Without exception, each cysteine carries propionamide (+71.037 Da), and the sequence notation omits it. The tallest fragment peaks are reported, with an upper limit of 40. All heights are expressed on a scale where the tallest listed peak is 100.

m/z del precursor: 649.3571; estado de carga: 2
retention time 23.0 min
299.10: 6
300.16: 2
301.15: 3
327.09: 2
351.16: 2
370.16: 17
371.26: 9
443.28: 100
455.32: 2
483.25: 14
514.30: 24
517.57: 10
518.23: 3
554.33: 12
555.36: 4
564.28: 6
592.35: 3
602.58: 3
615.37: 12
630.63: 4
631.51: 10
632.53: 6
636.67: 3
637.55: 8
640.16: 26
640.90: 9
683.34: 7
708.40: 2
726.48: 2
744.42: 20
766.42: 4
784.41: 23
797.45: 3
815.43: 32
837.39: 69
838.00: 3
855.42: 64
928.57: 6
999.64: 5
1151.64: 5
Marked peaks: b3 299.10, b4 370.16, y4 443.28, a5 455.32, b5 483.25, y5 514.30, b6 554.33, b6 M+1 555.36, y11²⁺ 564.28, y6 615.37, prec-H2O²⁺ 640.16, b7 683.34, y7-H2O 726.48, y7 744.42, b8-H2O 766.42, b8 784.41, y8-H2O 797.45, y8 815.43, b9-H2O 837.39, b9 855.42, y9 928.57, y10 999.64, b12 1151.64
Interpretation: AVQAIAETAPQAK [firm, 99%]
Molecular formula: C56H96N16O19
Matched intensity: 85%
Cleavages seen: 9 of 12
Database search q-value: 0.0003
Observed mass: 1296.700 Da
Order not shown by the fragments: A1-V2, P10-A12

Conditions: Sample details: run type: fraction series; organism: Methanosaeta and Candidatus Velamenicoccus archaeovorus (enrichment culture); material: cells; medium: methanogenic medium with limonene as carbon source; fraction: gel slice 10. enzyme=trypsin. Mass spectrometer LTQ Orbitrap Velos, fragmentation CID. Expect fragment mass errors of up to 0.5 m/z.